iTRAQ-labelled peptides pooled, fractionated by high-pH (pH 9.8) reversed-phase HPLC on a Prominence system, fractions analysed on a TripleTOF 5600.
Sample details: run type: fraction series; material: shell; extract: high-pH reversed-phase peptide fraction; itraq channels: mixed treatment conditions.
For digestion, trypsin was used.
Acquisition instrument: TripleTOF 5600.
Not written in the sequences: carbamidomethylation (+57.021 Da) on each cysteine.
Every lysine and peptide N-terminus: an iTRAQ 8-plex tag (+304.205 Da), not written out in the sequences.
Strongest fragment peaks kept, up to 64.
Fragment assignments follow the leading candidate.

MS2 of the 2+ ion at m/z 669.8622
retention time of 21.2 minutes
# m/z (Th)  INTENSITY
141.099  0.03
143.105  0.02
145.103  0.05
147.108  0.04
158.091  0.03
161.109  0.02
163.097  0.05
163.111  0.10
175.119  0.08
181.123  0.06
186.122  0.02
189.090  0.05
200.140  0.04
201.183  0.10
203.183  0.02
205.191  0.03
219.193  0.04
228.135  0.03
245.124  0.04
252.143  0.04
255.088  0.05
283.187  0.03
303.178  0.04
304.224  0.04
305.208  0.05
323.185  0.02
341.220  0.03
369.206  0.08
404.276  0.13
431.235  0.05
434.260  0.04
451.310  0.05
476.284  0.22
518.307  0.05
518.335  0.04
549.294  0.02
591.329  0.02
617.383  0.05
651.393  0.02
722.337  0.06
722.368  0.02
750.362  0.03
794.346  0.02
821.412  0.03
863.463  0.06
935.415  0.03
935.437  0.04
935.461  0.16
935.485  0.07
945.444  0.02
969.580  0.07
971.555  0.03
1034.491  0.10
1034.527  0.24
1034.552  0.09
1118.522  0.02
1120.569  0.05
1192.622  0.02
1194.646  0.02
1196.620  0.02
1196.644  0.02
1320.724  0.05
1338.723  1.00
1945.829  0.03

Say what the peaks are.
175.119 -> y1 +R | 476.284 -> y4 +TLS | 722.337 -> y6 +MD | 821.412 -> y7 +V | 935.461 -> y8 +N | 404.276 -> b1 +V | 617.383 -> b3 +NV | 863.463 -> b5 +MD | 158.091 -> y1-NH3 | 245.124 -> y2-NH3 | 1338.723 -> p

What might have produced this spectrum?
VNVMDTLSR (confidence 99%)

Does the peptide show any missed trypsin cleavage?
No missed cleavages.

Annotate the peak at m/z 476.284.
m/z 476.284 is due to y4, that is, the last 4 residues (TLSR), charge 1+.

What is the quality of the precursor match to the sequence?
m/z calculated: 669.8713. Resulting error: -13.5 ppm.

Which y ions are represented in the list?
y1, y4, y6, y7 and y8.